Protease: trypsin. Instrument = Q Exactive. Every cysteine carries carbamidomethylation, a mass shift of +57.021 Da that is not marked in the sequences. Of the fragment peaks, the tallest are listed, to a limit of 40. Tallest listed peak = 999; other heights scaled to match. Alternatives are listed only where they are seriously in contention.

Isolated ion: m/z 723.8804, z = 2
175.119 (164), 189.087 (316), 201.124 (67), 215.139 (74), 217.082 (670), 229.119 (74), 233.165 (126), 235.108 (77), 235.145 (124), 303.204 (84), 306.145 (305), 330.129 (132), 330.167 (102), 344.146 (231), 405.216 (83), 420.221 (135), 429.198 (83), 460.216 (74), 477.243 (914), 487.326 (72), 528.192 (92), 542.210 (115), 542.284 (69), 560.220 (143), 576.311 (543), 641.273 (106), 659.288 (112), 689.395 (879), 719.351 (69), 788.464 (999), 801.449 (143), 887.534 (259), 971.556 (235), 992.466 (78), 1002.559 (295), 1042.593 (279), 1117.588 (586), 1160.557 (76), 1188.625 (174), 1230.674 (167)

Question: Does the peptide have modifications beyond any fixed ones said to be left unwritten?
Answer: The answer is no.

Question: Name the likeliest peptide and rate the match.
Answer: SEIDDVVLVGGSTR
Estimated probability: 99%
Alternative assignments: n/a

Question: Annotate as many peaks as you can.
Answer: 175.119 (y1+) | 420.221 (y4+) | 477.243 (y5+) | 576.311 (y6+) | 689.395 (y7+) | 788.464 (y8+) | 887.534 (y9+) | 1002.559 (y10+) | 1117.588 (y11+) | 1230.674 (y12+) | 217.082 (b2+) | 330.167 (b3+) | 560.220 (b5+) | 659.288 (b6+) | 460.216 (y5-NH3+) | 542.210 (b5-H2O+) | 641.273 (b6-H2O+) | 189.087 (a2+) | 201.124 (ID-CO internal) | 229.119 (ID internal) | 330.129 (DDV internal) | 344.146 (IDD internal) | 429.198 (DDVV internal)

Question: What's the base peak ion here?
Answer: The signal at m/z 788.464 is annotated y8+: the last 8 residues (VLVGGSTR), charge 1+.

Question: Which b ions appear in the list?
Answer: b2, b3, b5 and b6.

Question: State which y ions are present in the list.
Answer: y1, y4, y5, y6, y7, y8, y9, y10, y11 and y12.